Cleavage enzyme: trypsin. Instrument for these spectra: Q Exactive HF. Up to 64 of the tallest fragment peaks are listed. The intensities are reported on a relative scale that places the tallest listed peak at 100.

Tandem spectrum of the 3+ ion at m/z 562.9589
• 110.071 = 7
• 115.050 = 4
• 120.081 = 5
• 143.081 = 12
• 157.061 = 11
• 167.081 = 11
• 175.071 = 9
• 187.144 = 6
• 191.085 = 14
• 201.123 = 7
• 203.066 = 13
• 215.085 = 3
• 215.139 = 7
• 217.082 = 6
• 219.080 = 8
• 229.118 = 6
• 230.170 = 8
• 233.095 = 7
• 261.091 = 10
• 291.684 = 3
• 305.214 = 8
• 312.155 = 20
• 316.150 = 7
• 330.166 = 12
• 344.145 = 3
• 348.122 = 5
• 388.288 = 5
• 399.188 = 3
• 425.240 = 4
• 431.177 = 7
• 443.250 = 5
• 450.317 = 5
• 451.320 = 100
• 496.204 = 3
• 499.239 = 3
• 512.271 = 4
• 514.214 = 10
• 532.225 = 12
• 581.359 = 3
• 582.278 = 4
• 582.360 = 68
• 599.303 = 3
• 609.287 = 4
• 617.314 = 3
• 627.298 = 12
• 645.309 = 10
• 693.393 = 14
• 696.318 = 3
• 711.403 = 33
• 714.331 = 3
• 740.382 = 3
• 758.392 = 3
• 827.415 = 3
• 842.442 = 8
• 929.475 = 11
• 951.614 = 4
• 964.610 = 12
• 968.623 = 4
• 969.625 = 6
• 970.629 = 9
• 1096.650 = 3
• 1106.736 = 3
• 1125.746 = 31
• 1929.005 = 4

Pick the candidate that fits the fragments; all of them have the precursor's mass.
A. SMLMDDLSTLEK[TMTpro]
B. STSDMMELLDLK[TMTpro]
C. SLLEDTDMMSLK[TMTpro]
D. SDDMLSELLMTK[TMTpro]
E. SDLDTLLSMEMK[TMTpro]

E
Count the b and y ions that match: 2 for A, 1 for B, 3 for C, 2 for D and 12 for E.

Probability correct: 0.99
Matched peaks: y1 = 451.320, y2 = 582.360, y2 2+ = 291.684, y3 = 711.403, y4 = 842.442, y5 = 929.475, b2 = 203.066, b3 = 316.150, b4 = 431.177, b5 = 532.225, b6 = 645.309, b7 = 758.392, y3-H2O = 693.393, b5-H2O = 514.214, b6-H2O = 627.298, b7-H2O = 740.382, b8-H2O = 827.415, a2 = 175.071, a6 = 617.314, TL-CO internal = 187.144, SM-CO internal = 191.085, LS internal = 201.123, TL internal = 215.139, DT internal = 217.082, SM internal = 219.080, DL internal = 229.118, ME-CO internal = 233.095, ME internal = 261.091, LDT-H2O internal = 312.155, LDT internal = 330.166, DLD internal = 344.145, SME internal = 348.122, LDTL internal = 443.250, intact tag = 305.214